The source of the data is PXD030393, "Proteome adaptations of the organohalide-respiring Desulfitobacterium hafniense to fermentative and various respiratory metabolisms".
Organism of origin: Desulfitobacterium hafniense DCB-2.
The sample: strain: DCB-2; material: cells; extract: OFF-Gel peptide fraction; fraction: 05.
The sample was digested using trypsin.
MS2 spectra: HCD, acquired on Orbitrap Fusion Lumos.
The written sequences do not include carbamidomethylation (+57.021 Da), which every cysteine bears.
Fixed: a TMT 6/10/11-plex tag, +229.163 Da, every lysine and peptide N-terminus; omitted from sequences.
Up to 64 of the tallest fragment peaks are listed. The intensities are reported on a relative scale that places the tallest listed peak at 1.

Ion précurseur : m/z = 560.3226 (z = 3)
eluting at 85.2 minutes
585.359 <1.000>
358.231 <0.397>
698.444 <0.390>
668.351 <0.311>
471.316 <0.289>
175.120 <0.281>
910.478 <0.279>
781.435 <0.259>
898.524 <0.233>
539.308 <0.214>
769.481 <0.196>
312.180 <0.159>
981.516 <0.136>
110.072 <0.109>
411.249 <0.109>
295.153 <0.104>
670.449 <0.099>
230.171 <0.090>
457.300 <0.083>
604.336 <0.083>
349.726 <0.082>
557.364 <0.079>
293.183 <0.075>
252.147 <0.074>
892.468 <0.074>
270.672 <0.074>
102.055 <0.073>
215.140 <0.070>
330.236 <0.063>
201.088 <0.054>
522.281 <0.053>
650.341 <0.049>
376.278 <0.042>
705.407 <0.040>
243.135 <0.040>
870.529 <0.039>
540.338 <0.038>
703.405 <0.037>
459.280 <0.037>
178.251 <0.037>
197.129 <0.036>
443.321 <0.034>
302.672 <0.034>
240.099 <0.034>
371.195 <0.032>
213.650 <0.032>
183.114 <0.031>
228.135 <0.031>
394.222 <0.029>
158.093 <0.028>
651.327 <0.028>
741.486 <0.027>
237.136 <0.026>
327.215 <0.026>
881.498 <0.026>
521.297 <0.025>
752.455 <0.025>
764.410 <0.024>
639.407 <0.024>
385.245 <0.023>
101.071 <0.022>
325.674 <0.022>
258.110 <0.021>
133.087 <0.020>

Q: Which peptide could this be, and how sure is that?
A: QLNLAELEQVHR (prob. 99%)

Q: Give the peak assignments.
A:
imm(Q)	101.071
imm(E)	102.055
imm(H)	110.072
y1-NH3	158.093
y1	175.120
AE internal	201.088
EL-CO internal	215.140
LN internal	228.135
intact tag	230.171
VH internal	237.136
EQ-H2O internal	240.099
EL internal	243.135
EQ internal	258.110
y2-NH3	295.153
y2	312.180
y5-H2O++	325.674
a1	330.236
b1	358.231
LEQ internal	371.195
y3-NH3	394.222
y3	411.249
a2	443.321
b2	471.316
y4-H2O	521.297
y4-NH3	522.281
y4	539.308
a3	557.364
b3	585.359
y5-H2O	650.341
y5-NH3	651.327
y5	668.351
a4	670.449
b4	698.444
a5	741.486
b5-NH3	752.455
y6-NH3	764.410
b5	769.481
y6	781.435
a6	870.529
b6-NH3	881.498
y7-H2O	892.468
b6	898.524
y7	910.478
y8	981.516

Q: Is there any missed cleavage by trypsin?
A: None.

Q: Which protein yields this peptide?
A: Farnesyl diphosphate synthase (Dhaf_3491, B8FQ48), residues 163 to 174.

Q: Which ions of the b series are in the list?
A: b1, b2, b3, b4, b5 and b6.